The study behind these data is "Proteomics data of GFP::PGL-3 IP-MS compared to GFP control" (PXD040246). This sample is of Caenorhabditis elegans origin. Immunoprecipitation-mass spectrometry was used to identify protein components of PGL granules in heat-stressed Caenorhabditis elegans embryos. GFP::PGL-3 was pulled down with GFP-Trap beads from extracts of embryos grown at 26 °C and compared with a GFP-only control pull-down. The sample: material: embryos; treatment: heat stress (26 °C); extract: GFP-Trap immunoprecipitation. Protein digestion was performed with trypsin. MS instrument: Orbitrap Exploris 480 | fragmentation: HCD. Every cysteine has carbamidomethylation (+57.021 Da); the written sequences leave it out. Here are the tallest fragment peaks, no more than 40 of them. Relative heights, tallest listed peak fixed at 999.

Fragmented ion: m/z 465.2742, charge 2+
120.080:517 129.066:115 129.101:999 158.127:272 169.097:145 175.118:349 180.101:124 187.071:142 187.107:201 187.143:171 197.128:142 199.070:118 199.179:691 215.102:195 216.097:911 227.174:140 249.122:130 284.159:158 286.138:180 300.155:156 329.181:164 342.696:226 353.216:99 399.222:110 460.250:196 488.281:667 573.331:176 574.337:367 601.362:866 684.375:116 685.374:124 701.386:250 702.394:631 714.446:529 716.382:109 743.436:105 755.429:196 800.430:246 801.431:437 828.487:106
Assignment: TNIIEIAR (confidence 99%)
Formula: C40H72N12O13
Precursor error: -0.4 ppm
Explained intensity: 34%
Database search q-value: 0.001
Organism: Caenorhabditis elegans
Precursor neutral mass: 928.534 Da
Residues whose order the peaks leave open: E5-A7
Peaks accounted for:
y1 175.118
b2-NH3 199.070
b2 216.097
b3 329.181
y4 488.281
y5 601.362
y6 714.446
b7 755.429
y7 828.487